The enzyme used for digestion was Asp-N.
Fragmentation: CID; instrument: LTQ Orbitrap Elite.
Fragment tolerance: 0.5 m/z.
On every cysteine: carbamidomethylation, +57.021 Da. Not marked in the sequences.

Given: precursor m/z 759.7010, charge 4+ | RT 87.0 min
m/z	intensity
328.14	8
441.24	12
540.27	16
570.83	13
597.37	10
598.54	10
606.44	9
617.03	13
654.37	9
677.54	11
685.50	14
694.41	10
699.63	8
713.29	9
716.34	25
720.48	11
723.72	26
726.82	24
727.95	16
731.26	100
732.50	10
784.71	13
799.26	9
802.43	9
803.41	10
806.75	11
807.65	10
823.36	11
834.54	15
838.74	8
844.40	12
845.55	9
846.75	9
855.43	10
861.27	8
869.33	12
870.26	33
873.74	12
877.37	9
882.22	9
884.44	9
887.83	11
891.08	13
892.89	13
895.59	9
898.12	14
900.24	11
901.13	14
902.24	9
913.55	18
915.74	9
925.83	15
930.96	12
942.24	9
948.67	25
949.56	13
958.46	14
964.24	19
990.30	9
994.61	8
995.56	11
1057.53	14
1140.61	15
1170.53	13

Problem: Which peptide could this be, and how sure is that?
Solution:
- DMRQTVAVGVIKAVEKVAPGAAKVTKAAVK | near certain, 99%

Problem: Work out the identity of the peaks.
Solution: 716.34 -> y7 | 844.40 -> y8 | 1140.61 -> y12 | 784.71 -> y16^2 | 990.30 -> y20^2 | 731.26 -> b6 | 958.46 -> b9 | 1057.53 -> b10 | 1170.53 -> b11 | 685.50 -> b13^2 | 799.26 -> b15^2 | 948.67 -> b18^2 | 713.29 -> b6-18 | 802.43 -> b7 or y25^3

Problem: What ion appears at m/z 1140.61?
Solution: m/z 1140.61: y12, the last 12 residues (PGAAKVTKAAVK), charge 1+.